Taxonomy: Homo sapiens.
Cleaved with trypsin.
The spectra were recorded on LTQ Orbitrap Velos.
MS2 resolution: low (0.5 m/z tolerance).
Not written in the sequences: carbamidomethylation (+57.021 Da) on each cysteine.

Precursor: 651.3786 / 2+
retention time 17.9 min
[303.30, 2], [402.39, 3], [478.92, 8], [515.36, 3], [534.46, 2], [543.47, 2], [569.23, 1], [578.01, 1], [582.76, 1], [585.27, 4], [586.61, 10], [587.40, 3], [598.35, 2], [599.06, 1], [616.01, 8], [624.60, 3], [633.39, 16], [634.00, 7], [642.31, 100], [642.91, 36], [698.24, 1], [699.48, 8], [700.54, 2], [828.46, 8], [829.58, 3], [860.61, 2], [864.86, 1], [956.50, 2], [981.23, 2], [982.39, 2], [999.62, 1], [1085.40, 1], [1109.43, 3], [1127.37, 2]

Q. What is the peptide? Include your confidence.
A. ESEKELALVKR, probability 99%

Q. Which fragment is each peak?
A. y2 = 303.30, y3 = 402.39, y4 = 515.36, y6 = 699.48, y7 = 828.46, y8^2+ = 478.92, y9^2+ = 543.47, b9 = 999.62, y9-H2O^2+ = 534.46, b5-H2O = 585.27, b10-H2O = 1109.43, y5 or y10^2+ = 586.61, prec-H2O^2+ = 642.31, y6 isotope = 700.54, y7 isotope = 829.58

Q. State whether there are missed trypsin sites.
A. Number missed: 2, directly after K4 and K10.

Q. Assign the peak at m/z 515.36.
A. Peak m/z 515.36 -> y4: the last 4 residues (LVKR), charge 1+.